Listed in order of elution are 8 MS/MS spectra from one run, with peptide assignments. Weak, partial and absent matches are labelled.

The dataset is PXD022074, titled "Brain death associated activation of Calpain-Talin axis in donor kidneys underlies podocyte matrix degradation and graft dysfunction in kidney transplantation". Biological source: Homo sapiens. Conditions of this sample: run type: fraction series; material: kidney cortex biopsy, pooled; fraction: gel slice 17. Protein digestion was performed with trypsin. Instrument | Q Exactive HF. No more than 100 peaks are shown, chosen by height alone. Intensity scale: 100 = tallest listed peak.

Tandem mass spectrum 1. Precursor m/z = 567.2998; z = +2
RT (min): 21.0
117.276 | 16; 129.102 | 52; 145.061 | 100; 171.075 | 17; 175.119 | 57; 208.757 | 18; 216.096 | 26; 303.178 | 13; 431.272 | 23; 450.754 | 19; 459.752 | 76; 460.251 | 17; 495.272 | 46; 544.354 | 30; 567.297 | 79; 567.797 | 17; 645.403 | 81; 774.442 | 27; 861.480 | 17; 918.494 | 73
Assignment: SGAGSETLKQR, probability 0.99
Explained intensity: 87%
Cleavages seen: 9 of 10
Fragment matches: 145.06 -> b2 | 175.12 -> y1 | 216.10 -> b3 | 303.18 -> y2 | 431.27 -> y3 | 450.75 -> y8-H2O(2+) | 459.75 -> y8(2+) | 460.25 -> y8(2+)+i | 495.27 -> y9(2+) | 544.35 -> y4 | 567.30 -> p(2+) | 567.80 -> p(2+)+i | 645.40 -> y5 | 774.44 -> y6 | 861.48 -> y7 | 918.49 -> y8

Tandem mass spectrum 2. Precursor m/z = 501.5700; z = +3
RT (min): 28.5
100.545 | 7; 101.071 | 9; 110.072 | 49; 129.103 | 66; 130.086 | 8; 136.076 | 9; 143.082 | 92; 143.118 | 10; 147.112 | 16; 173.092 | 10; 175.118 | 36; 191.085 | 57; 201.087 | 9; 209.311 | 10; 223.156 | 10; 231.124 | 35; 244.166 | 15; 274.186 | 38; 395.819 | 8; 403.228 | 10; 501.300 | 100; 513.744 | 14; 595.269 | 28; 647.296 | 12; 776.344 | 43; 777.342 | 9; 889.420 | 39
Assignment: SMEKHIEEDEVR selected as M+1, probability 0.99
Explained intensity: 41%
Cleavages seen: 7 of 11
Fragment matches: 110.07 -> Imm-H | 175.12 -> y1 | 191.09 -> a2 | 274.19 -> y2 | 403.23 -> y3 | 513.74 -> y8(2+) | 647.30 -> y5 | 776.34 -> y6 | 777.34 -> y6+i | 889.42 -> y7

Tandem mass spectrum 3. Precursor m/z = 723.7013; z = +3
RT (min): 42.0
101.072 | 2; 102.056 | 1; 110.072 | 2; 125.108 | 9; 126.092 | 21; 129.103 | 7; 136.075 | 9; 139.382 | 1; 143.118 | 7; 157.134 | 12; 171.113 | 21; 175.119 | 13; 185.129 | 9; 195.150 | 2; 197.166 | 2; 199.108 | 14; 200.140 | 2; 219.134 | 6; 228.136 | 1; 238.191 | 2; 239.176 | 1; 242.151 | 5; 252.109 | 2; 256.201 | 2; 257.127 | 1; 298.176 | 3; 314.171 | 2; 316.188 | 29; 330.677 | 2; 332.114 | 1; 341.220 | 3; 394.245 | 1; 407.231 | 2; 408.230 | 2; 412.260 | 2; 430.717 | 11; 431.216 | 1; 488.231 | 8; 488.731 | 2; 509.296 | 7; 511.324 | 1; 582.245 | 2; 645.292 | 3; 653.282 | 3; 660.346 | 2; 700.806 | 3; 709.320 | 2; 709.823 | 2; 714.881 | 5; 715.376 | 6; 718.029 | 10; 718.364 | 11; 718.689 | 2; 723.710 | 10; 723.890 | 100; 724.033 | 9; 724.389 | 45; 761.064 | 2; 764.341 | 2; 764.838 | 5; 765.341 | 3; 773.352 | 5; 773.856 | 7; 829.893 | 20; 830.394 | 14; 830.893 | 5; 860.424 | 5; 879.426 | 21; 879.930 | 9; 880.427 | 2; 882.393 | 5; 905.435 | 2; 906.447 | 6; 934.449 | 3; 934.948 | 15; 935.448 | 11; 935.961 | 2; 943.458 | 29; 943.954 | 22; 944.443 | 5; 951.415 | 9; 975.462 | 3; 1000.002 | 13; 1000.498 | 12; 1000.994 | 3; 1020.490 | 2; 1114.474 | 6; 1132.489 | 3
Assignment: [Acetyl]-KIQVLQQQADDAEERAER, probability 0.90
Explained intensity: 47%
Cleavages seen: 11 of 17
Fragment matches: 101.07 -> Imm-Q | 102.06 -> Imm-E | 143.12 -> a1 | 171.11 -> b1 | 175.12 -> y1 | 200.14 -> internal-QV-CO | 228.14 -> internal-QV | 242.15 -> internal-IQ | 256.20 -> a2 | 257.13 -> internal-QQ | 330.68 -> y5(2+) | 341.22 -> internal-IQV | 394.25 -> b3-H2O | 412.26 -> b3 | 430.72 -> y7(2+) | 431.22 -> y7(2+)+i | 488.23 -> y8(2+) | 488.73 -> y8(2+)+i | 511.32 -> b4 | 645.29 -> y11(2+) | 660.35 -> y5 | 700.81 -> y12-NH3(2+) | 709.32 -> y12(2+) | 709.82 -> y12(2+)+i | 718.03 -> p-NH3(3+) | 718.36 -> p-NH3(3+)+i | 764.34 -> y13-H2O(2+) | 764.84 -> y13-NH3(2+) | 765.34 -> y13-NH3(2+)+i | 773.35 -> y13(2+) | 773.86 -> y13(2+)+i | 829.89 -> y14(2+) | 830.39 -> y14(2+)+i | 830.89 -> y14(2+)+2i | 860.42 -> y7 | 879.43 -> y15(2+) | 879.93 -> y15(2+)+i | 880.43 -> y15(2+)+2i | 934.45 -> y16-H2O(2+) | 934.95 -> y16-NH3(2+) | 935.45 -> y16-NH3(2+)+i | 943.46 -> y16(2+) | 943.95 -> y16(2+)+i | 975.46 -> y8 | 1000.00 -> y17(2+) | 1000.50 -> y17(2+)+i | 1000.99 -> y17(2+)+2i

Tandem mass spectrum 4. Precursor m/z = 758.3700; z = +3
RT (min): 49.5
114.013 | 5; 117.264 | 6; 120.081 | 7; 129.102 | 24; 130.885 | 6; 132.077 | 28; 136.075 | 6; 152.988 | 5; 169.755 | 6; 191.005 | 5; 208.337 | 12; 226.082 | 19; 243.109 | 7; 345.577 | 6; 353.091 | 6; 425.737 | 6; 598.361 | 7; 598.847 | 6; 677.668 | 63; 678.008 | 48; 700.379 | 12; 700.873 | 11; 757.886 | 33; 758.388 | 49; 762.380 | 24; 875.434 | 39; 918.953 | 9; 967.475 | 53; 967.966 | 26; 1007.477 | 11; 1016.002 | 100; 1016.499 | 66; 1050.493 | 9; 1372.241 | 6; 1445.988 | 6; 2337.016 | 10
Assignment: NQPPSPEFVARPVGVC[Propionamide]SMMR, probability 0.35
Fragment matches: 120.08 -> Imm-F | 226.08 -> b2-NH3 | 243.11 -> b2 | 677.67 -> y18(3+) | 678.01 -> y18(3+)+i | 700.38 -> internal-PEFVAR | 762.38 -> y13(2+) | 875.43 -> b16(2+) | 918.95 -> b17(2+) | 967.48 -> y17(2+) | 1007.48 -> y18-NH3(2+) | 1016.00 -> y18(2+) | 1016.50 -> y18(2+)+i | 1050.49 -> y9

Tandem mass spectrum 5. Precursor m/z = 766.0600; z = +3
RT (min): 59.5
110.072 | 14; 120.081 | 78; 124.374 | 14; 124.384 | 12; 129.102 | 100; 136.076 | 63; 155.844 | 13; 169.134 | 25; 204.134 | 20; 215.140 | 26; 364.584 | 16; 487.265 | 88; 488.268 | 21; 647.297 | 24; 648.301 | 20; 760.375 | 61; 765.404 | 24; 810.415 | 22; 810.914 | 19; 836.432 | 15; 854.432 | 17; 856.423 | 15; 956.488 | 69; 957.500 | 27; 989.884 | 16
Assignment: YKSVSAFAPIC[Carbamidomethyl]NPVLC[Carbamidomethyl]PWGK selected as M+2, probability 0.85
Explained intensity: 70%
Cleavages seen: 6 of 19
Fragment matches: 120.08 -> Imm-F | 129.10 -> y1-H2O | 136.08 -> Imm-Y | 204.13 -> y2 | 487.27 -> y4 | 488.27 -> y4+i | 647.30 -> y5 | 648.30 -> y5+i | 760.38 -> y6 | 836.43 -> b8-H2O | 854.43 -> b8 | 956.49 -> y8

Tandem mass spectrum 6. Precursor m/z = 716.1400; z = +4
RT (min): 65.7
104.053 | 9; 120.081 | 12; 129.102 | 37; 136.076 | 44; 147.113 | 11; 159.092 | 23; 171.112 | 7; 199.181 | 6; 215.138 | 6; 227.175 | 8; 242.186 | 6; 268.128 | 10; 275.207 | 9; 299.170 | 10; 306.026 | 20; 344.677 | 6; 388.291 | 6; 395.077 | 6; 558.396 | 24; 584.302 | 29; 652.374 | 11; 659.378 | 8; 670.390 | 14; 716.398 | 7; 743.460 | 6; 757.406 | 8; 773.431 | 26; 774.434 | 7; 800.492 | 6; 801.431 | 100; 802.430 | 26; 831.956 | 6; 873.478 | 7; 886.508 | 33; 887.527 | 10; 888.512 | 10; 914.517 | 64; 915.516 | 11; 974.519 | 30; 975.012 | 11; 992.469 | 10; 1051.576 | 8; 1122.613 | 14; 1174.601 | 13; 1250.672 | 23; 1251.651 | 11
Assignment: ADRIITMLPTSINAIEAYSGAN[Deamidated]GILKK, probability 0.70
Fragment matches: 104.05 -> Imm-M | 129.10 -> y1-H2O | 136.08 -> Imm-Y | 147.11 -> y1 | 171.11 -> internal-GI | 199.18 -> internal-II-CO | 215.14 -> internal-IT | 227.18 -> internal-II | 242.19 -> internal-LK | 275.21 -> y2 | 299.17 -> internal-INA | 388.29 -> y3 | 558.40 -> y5 | 584.30 -> internal-PTSINA | 652.37 -> b6-H2O | 670.39 -> b6 | 773.43 -> a7 | 774.43 -> a7+i | 801.43 -> b7 | 802.43 -> b7+i | 831.96 -> y16(2+) | 888.51 -> y9 | 914.52 -> b8 | 915.52 -> b8+i | 974.52 -> y19(2+) | 1051.58 -> y10 | 1122.61 -> y11 | 1251.65 -> y12

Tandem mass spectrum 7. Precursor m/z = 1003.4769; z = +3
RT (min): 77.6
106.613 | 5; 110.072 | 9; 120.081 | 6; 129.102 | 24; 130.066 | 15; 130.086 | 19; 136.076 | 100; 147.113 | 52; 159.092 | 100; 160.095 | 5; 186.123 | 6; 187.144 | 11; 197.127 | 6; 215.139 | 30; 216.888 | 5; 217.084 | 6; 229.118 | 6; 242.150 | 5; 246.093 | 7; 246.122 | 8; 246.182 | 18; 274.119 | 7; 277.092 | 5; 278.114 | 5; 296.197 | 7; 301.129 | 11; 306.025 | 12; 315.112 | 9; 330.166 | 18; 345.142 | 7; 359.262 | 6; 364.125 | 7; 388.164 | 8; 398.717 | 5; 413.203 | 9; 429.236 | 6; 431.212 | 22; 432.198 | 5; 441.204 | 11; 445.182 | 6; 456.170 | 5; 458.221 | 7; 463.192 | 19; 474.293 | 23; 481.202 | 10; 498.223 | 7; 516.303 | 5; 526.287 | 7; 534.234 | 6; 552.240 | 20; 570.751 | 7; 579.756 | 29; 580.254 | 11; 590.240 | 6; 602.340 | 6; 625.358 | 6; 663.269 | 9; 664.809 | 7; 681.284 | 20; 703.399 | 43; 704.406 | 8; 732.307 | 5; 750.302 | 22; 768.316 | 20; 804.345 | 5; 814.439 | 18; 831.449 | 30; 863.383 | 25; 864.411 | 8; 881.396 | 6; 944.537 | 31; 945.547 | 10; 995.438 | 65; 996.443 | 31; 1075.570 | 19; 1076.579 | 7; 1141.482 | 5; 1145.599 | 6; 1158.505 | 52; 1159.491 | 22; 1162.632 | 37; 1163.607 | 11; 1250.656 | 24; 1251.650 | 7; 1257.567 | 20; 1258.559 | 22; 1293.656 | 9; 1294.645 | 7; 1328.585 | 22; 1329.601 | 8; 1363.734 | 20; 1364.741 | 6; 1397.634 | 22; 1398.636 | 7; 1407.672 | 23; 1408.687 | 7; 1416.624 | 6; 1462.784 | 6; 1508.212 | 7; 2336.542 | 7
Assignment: [Acetyl]-DHSVAESLNYVASWNMSMLQTQDLVK, probability 0.90
Explained intensity: 76%
Cleavages seen: 21 of 25
Fragment matches: 110.07 -> Imm-H | 129.10 -> y1-H2O | 130.09 -> y1-NH3 | 136.08 -> Imm-Y | 147.11 -> y1 | 159.09 -> Imm-W | 160.10 -> Imm-W+i | 229.12 -> internal-DL | 242.15 -> internal-LQ | 246.12 -> internal-SW-CO | 246.18 -> y2 | 274.12 -> internal-SW | 277.09 -> b2-H2O | 278.11 -> internal-NY | 301.13 -> internal-WN | 330.17 -> internal-ESL | 345.14 -> internal-TQD | 359.26 -> y3 | 364.13 -> b3-H2O | 388.16 -> internal-SWN | 432.20 -> b8-H2O(2+) | 441.20 -> b8(2+) | 458.22 -> internal-TQDL | 463.19 -> b4-H2O | 474.29 -> y4 | 481.20 -> b4 | 498.22 -> b9(2+) | 534.23 -> b5-H2O | 552.24 -> b5 | 570.75 -> b10-H2O(2+) | 579.76 -> b10(2+) | 580.25 -> b10(2+)+i | 602.34 -> y5 | 663.27 -> b6-H2O | 664.81 -> b12(2+) | 681.28 -> b6 | 703.40 -> y6 | 704.41 -> y6+i | 750.30 -> b7-H2O | 768.32 -> b7 | 814.44 -> y7-NH3 | 831.45 -> y7 | 863.38 -> b8-H2O | 881.40 -> b8 | 944.54 -> y8 | 945.55 -> y8+i | 995.44 -> b9 | 996.44 -> b9+i | 1075.57 -> y9 | 1076.58 -> y9+i | 1141.48 -> b10-NH3 | 1145.60 -> y10-NH3 | 1158.51 -> b10 | 1162.63 -> y10 | 1257.57 -> b11 | 1258.56 -> b11+i | 1293.66 -> y11 | 1397.63 -> b13-H2O | 1398.64 -> b13-H2O+i | 1407.67 -> y12 | 1408.69 -> y12+i

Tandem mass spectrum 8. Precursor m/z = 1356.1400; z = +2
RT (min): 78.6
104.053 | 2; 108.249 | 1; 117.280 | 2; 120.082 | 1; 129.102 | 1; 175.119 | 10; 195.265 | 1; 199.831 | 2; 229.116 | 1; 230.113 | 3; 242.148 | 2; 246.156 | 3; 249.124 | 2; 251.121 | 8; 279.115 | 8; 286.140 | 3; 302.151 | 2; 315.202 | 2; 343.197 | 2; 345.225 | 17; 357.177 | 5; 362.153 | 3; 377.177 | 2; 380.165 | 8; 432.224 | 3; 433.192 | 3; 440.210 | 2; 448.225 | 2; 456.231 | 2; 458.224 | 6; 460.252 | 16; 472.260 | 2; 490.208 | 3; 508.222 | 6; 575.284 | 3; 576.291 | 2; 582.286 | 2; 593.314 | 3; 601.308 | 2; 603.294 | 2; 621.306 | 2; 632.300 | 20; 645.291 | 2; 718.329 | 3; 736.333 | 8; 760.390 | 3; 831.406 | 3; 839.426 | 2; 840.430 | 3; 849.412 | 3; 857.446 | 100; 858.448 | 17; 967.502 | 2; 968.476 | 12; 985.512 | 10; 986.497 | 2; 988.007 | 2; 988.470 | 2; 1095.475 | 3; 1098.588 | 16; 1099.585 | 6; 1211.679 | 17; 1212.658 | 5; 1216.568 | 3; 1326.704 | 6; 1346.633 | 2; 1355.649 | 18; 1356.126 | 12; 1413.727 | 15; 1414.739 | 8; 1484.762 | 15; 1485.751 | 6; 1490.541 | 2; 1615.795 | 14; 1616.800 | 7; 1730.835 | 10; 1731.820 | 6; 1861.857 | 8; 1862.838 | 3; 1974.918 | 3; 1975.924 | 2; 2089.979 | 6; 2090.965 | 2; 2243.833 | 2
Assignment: MFTAGIDLMDMASDILQPKGDDVAR selected as M+1, probability 0.99
Explained intensity: 84%
Cleavages seen: 22 of 24
Fragment matches: 104.05 -> Imm-M | 120.08 -> Imm-F | 175.12 -> y1 | 229.12 -> internal-ID | 230.11 -> internal-TAG | 242.15 -> internal-LQ | 246.16 -> y2 | 249.12 -> internal-FT | 251.12 -> a2 | 279.12 -> b2 | 286.14 -> internal-GID | 343.20 -> internal-TAGI | 345.23 -> y3 | 357.18 -> internal-AGID | 362.15 -> b3-H2O | 380.17 -> b3 | 433.19 -> b4-H2O | 460.25 -> y4 | 490.21 -> b5-H2O | 508.22 -> b5 | 575.28 -> y5 | 576.29 -> y5+i | 593.31 -> a6 | 603.29 -> b6-H2O | 621.31 -> b6 | 632.30 -> y6 | 718.33 -> b7-H2O | 736.33 -> b7 | 760.39 -> y7 | 831.41 -> b8-H2O | 839.43 -> y8-H2O | 840.43 -> y8-NH3 | 849.41 -> b8 | 857.45 -> y8 | 858.45 -> y8+i | 967.50 -> y9-H2O | 968.48 -> y9-NH3 | 985.51 -> y9 | 1095.48 -> b10 | 1098.59 -> y10 | 1099.59 -> y10+i | 1211.68 -> y11 | 1326.70 -> y12 | 1346.63 -> p-H2O(2+) | 1355.65 -> p(2+) | 1413.73 -> y13 | 1414.74 -> y13+i | 1484.76 -> y14 | 1615.80 -> y15 | 1616.80 -> y15+i | 1730.84 -> y16 | 1861.86 -> y17 | 2089.98 -> y19 | 2090.97 -> y19+i